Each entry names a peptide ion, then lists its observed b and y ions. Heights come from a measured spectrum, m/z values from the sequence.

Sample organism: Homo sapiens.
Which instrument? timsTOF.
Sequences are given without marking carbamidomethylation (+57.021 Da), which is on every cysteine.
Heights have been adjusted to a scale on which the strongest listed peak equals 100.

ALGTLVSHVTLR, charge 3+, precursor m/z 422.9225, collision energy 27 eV
313.19 -> 25 y(5)^2+
343.20 -> 13 b(4)
356.71 -> 26 y(6)^2+
389.25 -> 14 y(3)
406.24 -> 37 y(7)^2+
488.32 -> 39 y(4)
513.31 -> 21 y(9)^2+
541.82 -> 12 y(10)^2+
598.36 -> 29 y(11)^2+
625.38 -> 25 y(5)
712.41 -> 100 y(6)
811.48 -> 35 y(7)
924.56 -> 14 y(8)

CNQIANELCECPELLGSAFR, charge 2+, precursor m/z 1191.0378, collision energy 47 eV
322.19 -> 37 y(2)
393.22 -> 42 y(3)
403.14 -> 56 b(3)
516.22 -> 38 b(4)
537.28 -> 100 y(5)
587.26 -> 20 b(5)
650.36 -> 22 y(6)
763.45 -> 26 y(7)
830.35 -> 26 b(7)
892.49 -> 20 y(8)
943.43 -> 29 b(8)
989.54 -> 25 y(9)
1103.46 -> 50 b(9)
1149.57 -> 21 y(10)
1232.50 -> 20 b(10)
1278.61 -> 11 y(11)
1392.53 -> 14 b(11)
1551.73 -> 23 y(13)

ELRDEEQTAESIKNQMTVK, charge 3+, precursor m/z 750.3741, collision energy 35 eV
450.71 -> 90 b(7)^2+
524.79 -> 66 y(9)^2+
536.75 -> 41 b(9)^2+
589.32 -> 67 y(10)^2+
606.33 -> 89 y(5)
720.37 -> 37 y(6)
772.35 -> 52 b(6)
803.91 -> 70 y(14)^2+
848.47 -> 87 y(7)
900.41 -> 23 b(7)
961.55 -> 50 y(8)
1002.47 -> 55 b(17)^2+
1003.99 -> 100 y(17)^2+
1048.58 -> 30 y(9)

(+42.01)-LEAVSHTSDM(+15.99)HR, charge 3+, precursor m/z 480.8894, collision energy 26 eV
285.14 -> 71 b(2)
312.18 -> 24 y(2)
340.17 -> 36 b(6)^2+
356.18 -> 19 b(3)
390.70 -> 59 b(7)^2+
450.19 -> 61 y(7)^2+
459.21 -> 30 y(3)
493.71 -> 94 y(8)^2+
543.24 -> 100 y(9)^2+
574.24 -> 52 y(4)
578.76 -> 67 y(10)^2+
643.28 -> 52 y(11)^2+
661.27 -> 50 y(5)
679.34 -> 46 b(6)
762.32 -> 44 y(6)
899.38 -> 47 y(7)
986.41 -> 27 y(8)
1085.48 -> 21 y(9)

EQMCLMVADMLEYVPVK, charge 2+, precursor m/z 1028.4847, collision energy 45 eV
258.11 -> 36 b(2)
343.23 -> 100 y(3)
389.15 -> 92 b(3)
442.30 -> 37 y(4)
549.18 -> 56 b(4)
605.37 -> 45 y(5)
662.26 -> 55 b(5)
734.41 -> 42 y(6)
793.30 -> 52 b(6)
847.49 -> 45 y(7)
892.37 -> 77 b(7)
963.41 -> 67 b(8)
978.53 -> 65 y(8)
1078.44 -> 46 b(9)
1093.56 -> 85 y(9)
1164.60 -> 76 y(10)
1209.48 -> 23 b(10)
1263.67 -> 40 y(11)
1394.71 -> 68 y(12)
1507.79 -> 67 y(13)

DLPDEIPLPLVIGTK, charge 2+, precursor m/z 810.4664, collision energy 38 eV
229.12 -> 13 b(2)
305.18 -> 18 y(3)
418.27 -> 26 y(4)
441.20 -> 9 b(4)
517.33 -> 11 y(5)
570.24 -> 79 b(5)
630.42 -> 13 y(6)
683.32 -> 60 b(6)
727.47 -> 25 y(7)
780.38 -> 12 b(7)
840.56 -> 22 y(8)
893.46 -> 12 b(8)
937.61 -> 100 y(9)
990.51 -> 6 b(9)
1050.69 -> 22 y(10)
1103.60 -> 15 b(10)
1179.73 -> 12 y(11)
1294.76 -> 15 y(12)
1315.75 -> 11 b(12)
1391.81 -> 11 y(13)

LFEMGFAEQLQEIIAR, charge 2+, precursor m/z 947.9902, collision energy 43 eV
246.16 -> 30 y(2)
261.16 -> 75 b(2)
359.24 -> 73 y(3)
390.20 -> 97 b(3)
472.32 -> 42 y(4)
521.24 -> 89 b(4)
578.26 -> 74 b(5)
601.37 -> 52 y(5)
725.33 -> 51 b(6)
729.43 -> 77 y(6)
796.37 -> 30 b(7)
842.51 -> 42 y(7)
925.41 -> 55 b(8)
970.57 -> 67 y(8)
1053.47 -> 30 b(9)
1099.61 -> 55 y(9)
1166.56 -> 100 b(10)
1170.65 -> 62 y(10)
1294.61 -> 36 b(11)
1317.72 -> 35 y(11)
1374.74 -> 40 y(12)
1423.66 -> 26 b(12)
1505.78 -> 34 y(13)

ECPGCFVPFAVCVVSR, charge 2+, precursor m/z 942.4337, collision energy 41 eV
290.08 -> 100 b(2)
361.22 -> 58 y(3)
604.19 -> 78 b(5)
620.32 -> 19 y(5)
719.39 -> 49 y(6)
751.25 -> 33 b(6)
790.42 -> 62 y(7)
850.32 -> 39 b(7)
937.49 -> 25 y(8)
1034.55 -> 51 y(9)
1133.61 -> 22 y(10)
1165.48 -> 21 b(10)
1264.55 -> 18 b(11)
1280.68 -> 71 y(11)
1440.71 -> 15 y(12)
1497.73 -> 25 y(13)
1594.79 -> 29 y(14)

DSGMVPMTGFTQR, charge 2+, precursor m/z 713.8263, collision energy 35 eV
391.13 -> 67 b(4)
490.20 -> 60 b(5)
551.29 -> 84 y(4)
608.32 -> 47 y(5)
709.36 -> 93 y(6)
937.46 -> 100 y(8)
1036.52 -> 38 y(9)
1167.56 -> 43 y(10)

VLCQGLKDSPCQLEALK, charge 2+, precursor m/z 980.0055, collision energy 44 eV
460.28 -> 100 y(4)
558.27 -> 88 b(5)
701.42 -> 51 y(6)
914.48 -> 71 b(8)
1160.56 -> 73 y(10)
1401.74 -> 52 y(12)

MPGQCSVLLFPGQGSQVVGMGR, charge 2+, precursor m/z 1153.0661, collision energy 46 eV
574.21 -> 41 b(5)
760.31 -> 100 b(7)
986.48 -> 67 b(9)
1133.55 -> 80 b(10)
1172.58 -> 100 y(12)
1319.65 -> 81 y(13)

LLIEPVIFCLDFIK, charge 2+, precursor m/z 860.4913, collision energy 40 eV
227.18 -> 49 b(2)
340.26 -> 100 b(3)
407.27 -> 41 y(3)
469.30 -> 67 b(4)
522.29 -> 40 y(4)
635.38 -> 26 y(5)
665.42 -> 52 b(6)
778.51 -> 23 b(7)
795.41 -> 47 y(6)
925.58 -> 32 b(8)
942.48 -> 27 y(7)
1055.56 -> 36 y(8)
1154.63 -> 32 y(9)
1251.68 -> 35 y(10)
1380.72 -> 19 y(11)

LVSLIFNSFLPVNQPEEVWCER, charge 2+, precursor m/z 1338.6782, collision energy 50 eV
300.19 -> 35 b(3)
413.28 -> 43 b(4)
464.19 -> 56 y(3)
526.36 -> 48 b(5)
650.27 -> 50 y(4)
673.43 -> 30 b(6)
787.47 -> 100 b(7)
874.50 -> 40 b(8)
1021.57 -> 35 b(9)
1104.48 -> 60 y(8)
1134.66 -> 49 b(10)
1346.58 -> 25 y(10)
1542.70 -> 57 y(12)
1572.88 -> 26 b(14)
1655.78 -> 27 y(13)